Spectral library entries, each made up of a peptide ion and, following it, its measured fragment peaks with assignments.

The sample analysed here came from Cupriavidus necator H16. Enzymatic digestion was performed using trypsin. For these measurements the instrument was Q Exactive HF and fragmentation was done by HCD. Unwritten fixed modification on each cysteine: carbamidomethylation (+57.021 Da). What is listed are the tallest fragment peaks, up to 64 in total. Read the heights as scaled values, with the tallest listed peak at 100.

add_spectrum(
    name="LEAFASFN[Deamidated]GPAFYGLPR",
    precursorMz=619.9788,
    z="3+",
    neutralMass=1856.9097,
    mz=[129.102, 136.076, 141.102, 143.118, 147.113, 157.134, 169.097, 175.119, 180.102, 183.149, 185.129, 191.118, 197.129, 201.088, 207.113, 211.144, 211.447, 215.139, 219.113, 233.165, 242.150, 243.134, 255.145, 261.127, 267.116, 272.172, 283.145, 284.197, 288.135, 290.149, 295.111, 314.171, 316.166, 321.131, 327.239, 353.102, 355.234, 385.255, 408.195, 442.277, 460.754, 492.261, 517.336, 530.262, 605.341, 622.341, 654.395, 695.856, 752.409, 752.900, 765.366, 766.370, 823.447, 868.487, 880.962, 920.500, 923.461, 938.418, 977.524, 983.517, 1092.549, 1096.601, 1166.601, 1243.670],
    intensity=[8, 40, 14, 9, 11, 38, 19, 18, 13, 18, 27, 11, 10, 7, 10, 9, 10, 33, 14, 12, 41, 40, 21, 12, 10, 29, 11, 9, 7, 7, 9, 21, 9, 80, 14, 7, 11, 9, 17, 100, 21, 8, 12, 8, 100, 7, 10, 16, 81, 7, 9, 9, 32, 7, 7, 30, 10, 8, 15, 53, 20, 20, 16, 18],
    label=["", "Imm-Y", "int. PA-CO", "", "", "", "int. PA", "y(1)", "", "int. LP-CO", "", "int. AF-CO", "", "int. EA", "", "int. LP", "", "a(2)", "int. AF", "", "", "b(2)", "y(2)-NH3", "", "", "y(2)", "", "", "", "int. AFA", "", "b(3)", "int. PAF", "", "", "", "", "y(3)", "", "y(4)", "y(8)^2", "", "", "", "y(5)", "", "", "", "y(6)", "", "", "", "y(7)", "", "", "y(8)", "", "b(9)", "y(9)", "", "y(10)", "", "", ""]
)
Reliability: firm, 98%

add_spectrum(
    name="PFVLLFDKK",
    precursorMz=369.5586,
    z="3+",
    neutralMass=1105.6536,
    mz=[84.081, 86.097, 101.108, 120.081, 129.102, 129.594, 130.086, 138.108, 147.113, 155.107, 185.165, 195.621, 199.181, 209.092, 209.391, 209.409, 209.424, 209.435, 213.160, 217.134, 219.149, 226.119, 227.176, 229.144, 233.165, 244.129, 245.129, 247.144, 257.197, 258.181, 262.140, 263.103, 269.155, 275.208, 316.202, 325.698, 344.197, 358.213, 360.228, 372.225, 373.186, 373.209, 376.187, 382.239, 390.235, 391.198, 409.209, 429.286, 431.773, 457.281, 489.271, 489.789, 505.307, 519.292, 537.303, 542.370, 570.365, 650.387, 734.444, 763.472, 862.537],
    intensity=[19, 100, 2, 65, 40, 11, 6, 4, 10, 1, 6, 1, 3, 2, 1, 3, 3, 2, 3, 18, 16, 10, 2, 15, 1, 10, 42, 8, 4, 2, 1, 2, 8, 31, 1, 1, 69, 3, 2, 2, 2, 1, 1, 1, 18, 4, 3, 12, 1, 24, 1, 1, 1, 3, 32, 2, 3, 12, 1, 12, 1],
    label=["Imm-K-NH3", "Imm-L/I", "Imm-K", "Imm-F", "y(1)-H2O", "y(2)-NH3^2", "y(1)-NH3", "y(2)^2", "y(1)", "", "int. VL-CO", "y(3)^2", "int. LL-CO", "", "", "", "", "", "int. VL", "a(2)", "int. FV-CO", "", "int. LL", "", "", "int. DK", "b(2)", "int. FV", "y(2)-H2O", "y(2)-NH3", "", "int. FD", "y(4)^2", "y(2)", "a(3)", "y(5)^2", "b(3)", "", "int. FVL", "y(3)-H2O", "", "y(3)-NH3", "int. LFD", "y(6)^2", "y(3)", "int. FDK", "", "a(4)", "y(7)^2", "b(4)", "int. LLFD", "", "y(8)^2", "y(4)-H2O", "y(4)", "a(5)", "b(5)", "y(5)", "", "y(6)", "y(7)"]
)
Reliability: firm, 99%